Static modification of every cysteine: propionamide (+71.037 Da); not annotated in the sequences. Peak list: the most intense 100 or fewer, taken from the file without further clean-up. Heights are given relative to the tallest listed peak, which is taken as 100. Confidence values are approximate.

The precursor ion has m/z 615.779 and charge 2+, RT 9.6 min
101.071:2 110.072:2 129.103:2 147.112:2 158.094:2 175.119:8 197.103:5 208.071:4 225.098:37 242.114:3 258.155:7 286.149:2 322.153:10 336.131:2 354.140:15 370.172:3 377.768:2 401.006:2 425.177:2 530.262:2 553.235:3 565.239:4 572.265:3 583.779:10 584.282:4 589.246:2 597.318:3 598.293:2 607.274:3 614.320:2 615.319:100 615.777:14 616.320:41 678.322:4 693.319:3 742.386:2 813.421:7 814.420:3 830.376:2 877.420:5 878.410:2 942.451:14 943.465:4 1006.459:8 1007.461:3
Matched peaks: 175.119 is y1, 322.153 is y2, 565.239 is y4, 678.322 is y5, 877.420 is y7, 1006.459 is y8, 572.265 is y9++, 225.098 is b2, 354.140 is b3, 425.177 is b4, 553.235 is b5, 158.094 is y1-NH3, 258.155 is y2-CH4SO, 614.320 is y5-CH4SO, 742.386 is y6-CH4SO, 813.421 is y7-CH4SO, 336.131 is b3-H2O, 197.103 is a2, 583.779 is p-CH4SO++, 615.777 is p++, 101.071 is imm. Q, 110.072 is imm. H, 584.282 is p-CH4SO++ isotope, 814.420 is y7-CH4SO isotope, 1007.461 is y8 isotope
Best hit: SHEAQIQDM[Oxidation]R
Estimated probability: 99%
Modified residues: oxidation on M9 | Calculated monoisotopic mass: 1229.5459 Da | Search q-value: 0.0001 | From protein: Myosin-10 (MYH10, Q27991) | Residues: 1189-1198 | Precursor neutral mass: 1229.543 Da | Residues the ladder does not order: Q7-D8

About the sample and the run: Organism(s): Bos taurus. Recorded for this sample: strain: German Holstein; material: kidney cortex and medulla; medium: total mixed ration, 15% crude protein. The peptides come from proteins digested with trypsin. The experiment used Q Exactive HF as its mass spectrometer.